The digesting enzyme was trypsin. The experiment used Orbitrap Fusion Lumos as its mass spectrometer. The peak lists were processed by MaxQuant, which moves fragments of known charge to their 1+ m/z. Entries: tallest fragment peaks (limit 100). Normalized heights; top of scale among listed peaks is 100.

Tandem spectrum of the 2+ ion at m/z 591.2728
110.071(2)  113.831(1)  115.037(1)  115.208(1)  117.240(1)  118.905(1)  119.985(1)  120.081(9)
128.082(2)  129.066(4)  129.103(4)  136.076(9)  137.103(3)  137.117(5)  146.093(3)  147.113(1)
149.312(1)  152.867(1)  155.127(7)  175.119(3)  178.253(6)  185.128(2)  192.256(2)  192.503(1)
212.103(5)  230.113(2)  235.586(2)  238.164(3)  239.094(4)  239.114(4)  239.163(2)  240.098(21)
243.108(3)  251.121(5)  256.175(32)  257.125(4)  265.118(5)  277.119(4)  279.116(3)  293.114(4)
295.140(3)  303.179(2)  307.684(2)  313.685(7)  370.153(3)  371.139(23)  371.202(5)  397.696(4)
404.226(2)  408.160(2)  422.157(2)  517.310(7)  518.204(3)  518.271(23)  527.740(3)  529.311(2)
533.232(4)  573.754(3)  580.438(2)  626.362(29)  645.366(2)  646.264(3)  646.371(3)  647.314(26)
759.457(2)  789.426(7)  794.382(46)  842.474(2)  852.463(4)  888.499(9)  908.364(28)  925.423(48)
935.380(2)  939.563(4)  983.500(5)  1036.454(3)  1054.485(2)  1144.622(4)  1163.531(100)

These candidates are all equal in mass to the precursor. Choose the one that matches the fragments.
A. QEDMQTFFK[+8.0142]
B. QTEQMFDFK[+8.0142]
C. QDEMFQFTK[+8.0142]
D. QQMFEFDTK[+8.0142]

Answer: D

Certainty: 0.99
Interpreted peaks:
  120.081 imm(F)
  137.117 y1-H2O
  155.127 y1
  238.164 y2-H2O
  239.114 b2-H2O
  240.098 b2-NH3
  251.121 internal-MF-CO
  256.175 y2
  257.125 b2
  277.119 internal-FE
  279.116 internal-MF
  370.153 b3-H2O
  371.139 b3-NH3
  371.202 y3
  397.696 y6(2+)
  408.160 internal-MFE
  518.204 b4-NH3
  518.271 y4
  646.264 b5-H2O
  647.314 y5
  794.382 y6
  908.364 b7-H2O
  925.423 y7
  1036.454 y8-NH3